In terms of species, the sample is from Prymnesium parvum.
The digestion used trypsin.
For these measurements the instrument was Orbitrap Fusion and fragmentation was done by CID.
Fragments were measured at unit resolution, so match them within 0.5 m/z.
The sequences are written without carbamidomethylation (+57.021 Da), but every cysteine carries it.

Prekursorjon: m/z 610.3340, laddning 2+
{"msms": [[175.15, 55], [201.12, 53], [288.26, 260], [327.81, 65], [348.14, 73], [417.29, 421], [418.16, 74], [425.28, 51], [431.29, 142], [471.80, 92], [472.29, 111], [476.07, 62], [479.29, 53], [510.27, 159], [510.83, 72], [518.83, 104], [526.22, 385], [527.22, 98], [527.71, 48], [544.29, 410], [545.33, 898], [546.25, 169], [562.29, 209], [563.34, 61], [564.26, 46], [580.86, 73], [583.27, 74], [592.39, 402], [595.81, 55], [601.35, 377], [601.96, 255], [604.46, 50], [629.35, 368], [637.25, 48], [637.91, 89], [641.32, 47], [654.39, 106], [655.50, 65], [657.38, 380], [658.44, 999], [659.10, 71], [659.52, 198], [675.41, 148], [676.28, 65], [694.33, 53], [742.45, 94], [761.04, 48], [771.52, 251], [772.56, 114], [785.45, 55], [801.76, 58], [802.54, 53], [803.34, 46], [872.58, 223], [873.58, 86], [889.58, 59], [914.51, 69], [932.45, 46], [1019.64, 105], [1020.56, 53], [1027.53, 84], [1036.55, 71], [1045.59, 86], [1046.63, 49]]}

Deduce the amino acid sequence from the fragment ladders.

Precursor: m/z 610.3340; charge: 2+; neutral mass: 1218.653 Da.

y ladder as read from the C-terminus, with water plus a proton (19.018) as the base:
y1 175.15: +156.13 = R
y2 288.26: +113.11 = L/I
y3 417.29: +129.03 = E
y4 545.33: +128.04 = K/Q
y5 658.44: +113.11 = L/I
y6 771.52: +113.08 = L/I
y7 872.58: +101.06 = T
y8 1019.64: +147.06 = F
The whole peptide (MH+) lies 200.02 above the last y ion, matching perhaps A + E, or L/I + S, or T + V (order unknown)

b-ion ladder, read starting at the N-terminus, from a single proton (1.007):
b2 201.12: +200.11 = perhaps A + E, or L/I + S, or T + V (order unknown)
b3 348.14: +147.02 = F
b5 562.29: +214.15 = perhaps D + V, or L/I + T (order unknown)
b6 675.41: +113.12 = L/I
b8 932.45: +257.04 = perhaps A + W, or C(+57.02) + P, or E + K/Q, or R + T (order unknown)
b9 1045.59: +113.14 = L/I
Final b -> MH+ less water: 156.06 = R

That gives <200.11>FTLL(K/Q)ELR; these steps do not settle the rest. Read L as L or I.

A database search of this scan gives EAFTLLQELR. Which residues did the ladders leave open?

EA accounts for the 200.11 gap (calc. 200.080).
Peptide mass: 1218.661 Da (calculated).

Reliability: 0.99
Marked peaks: y1 175.15, y2 288.26, y3 417.29, y4 545.33, y5 658.44, y6 771.52, y7 872.58, y8 1019.64, y8^2 510.27, b2 201.12, b3 348.14, b5 562.29, b6 675.41, b8 932.45, b9 1045.59, y5-NH3 641.32, b4-H2O 431.29, b5-H2O 544.29, b6-H2O 657.38, b7-H2O 785.45, b8-H2O 914.51, b9-H2O 1027.53, precursor-H2O^2 601.35, y3 13C 418.16, y4 13C 546.25, b5 13C 563.34, b6 13C 676.28, y6 13C 772.56, y7 13C 873.58, y8 13C 1020.56, b9 13C 1046.63